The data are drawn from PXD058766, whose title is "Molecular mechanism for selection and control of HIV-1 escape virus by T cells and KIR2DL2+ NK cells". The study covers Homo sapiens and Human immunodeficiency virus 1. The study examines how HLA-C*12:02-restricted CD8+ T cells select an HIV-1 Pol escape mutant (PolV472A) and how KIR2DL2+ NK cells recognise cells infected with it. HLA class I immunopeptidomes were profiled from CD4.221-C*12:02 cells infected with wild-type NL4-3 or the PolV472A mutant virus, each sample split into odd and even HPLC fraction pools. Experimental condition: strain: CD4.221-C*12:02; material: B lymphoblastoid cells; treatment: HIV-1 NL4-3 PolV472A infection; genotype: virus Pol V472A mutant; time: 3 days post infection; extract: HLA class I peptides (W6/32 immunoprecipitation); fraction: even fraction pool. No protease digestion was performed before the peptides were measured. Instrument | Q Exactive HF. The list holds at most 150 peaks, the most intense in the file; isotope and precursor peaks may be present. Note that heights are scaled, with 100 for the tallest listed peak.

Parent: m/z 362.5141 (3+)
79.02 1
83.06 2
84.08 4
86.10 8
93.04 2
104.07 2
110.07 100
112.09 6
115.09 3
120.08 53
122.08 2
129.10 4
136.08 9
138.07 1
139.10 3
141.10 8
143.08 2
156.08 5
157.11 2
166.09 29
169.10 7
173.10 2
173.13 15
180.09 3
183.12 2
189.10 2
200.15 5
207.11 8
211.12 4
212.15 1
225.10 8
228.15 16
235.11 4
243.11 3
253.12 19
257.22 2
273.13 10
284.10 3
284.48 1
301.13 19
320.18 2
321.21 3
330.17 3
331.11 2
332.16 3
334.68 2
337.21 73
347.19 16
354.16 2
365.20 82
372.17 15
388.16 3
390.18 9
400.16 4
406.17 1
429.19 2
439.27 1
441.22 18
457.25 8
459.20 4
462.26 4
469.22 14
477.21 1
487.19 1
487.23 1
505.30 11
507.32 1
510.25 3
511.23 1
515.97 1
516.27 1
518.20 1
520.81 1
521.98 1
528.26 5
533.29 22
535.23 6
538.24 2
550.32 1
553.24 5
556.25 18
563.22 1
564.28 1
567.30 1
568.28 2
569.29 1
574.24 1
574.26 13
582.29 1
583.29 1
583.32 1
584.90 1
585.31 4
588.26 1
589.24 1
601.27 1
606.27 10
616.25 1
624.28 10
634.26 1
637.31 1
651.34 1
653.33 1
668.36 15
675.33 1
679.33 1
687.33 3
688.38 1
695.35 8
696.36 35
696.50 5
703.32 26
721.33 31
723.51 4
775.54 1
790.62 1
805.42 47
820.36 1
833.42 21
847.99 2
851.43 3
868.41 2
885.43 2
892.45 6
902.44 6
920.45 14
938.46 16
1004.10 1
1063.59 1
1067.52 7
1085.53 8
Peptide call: RAHPAYHSF
Posterior probability: 99%
Elemental formula: C50H68N16O12; Monoisotopic mass: 1084.5203 Da; Share of listed intensity explained: 78%; Bonds covered: 7 of 8; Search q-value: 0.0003; Measured neutral mass: 1084.520 Da
Fragment annotation: 166.09 = y1 +F, 253.12 = y2 +S, 390.18 = y3 +H, 553.24 = y4 +Y, 624.28 = y5 +A, 721.33 = y6 +P, 228.15 = b2 +RA, 365.20 = b3 +H, 462.26 = b4 +P, 533.29 = b5 +A, 696.36 = b6 +Y, 833.42 = b7 +H, 920.45 = b8 +S, 235.11 = y2-H2O, 372.17 = y3-H2O, 535.23 = y4-H2O, 606.27 = y5-H2O, 703.32 = y6-H2O, 211.12 = b2-NH3, 347.19 = b3-H2O, 516.27 = b5-NH3, 679.33 = b6-NH3, 902.44 = b8-H2O, 200.15 = a2, 337.21 = a3, 505.30 = a5, 668.36 = a6, 805.42 = a7, 892.45 = a8, 1085.53 = prec, 141.10 = internal PA-CO, 169.10 = internal PA, 225.10 = internal HS, 273.13 = internal YH-CO, 301.13 = internal YH, 332.16 = internal PAY, 388.16 = internal YHS, 459.20 = internal AYHS, 469.22 = internal HPAY, 556.25 = internal PAYHS, 110.07 = immonium H, 112.09 = immonium R-NH3, 120.08 = immonium F, 136.08 = immonium Y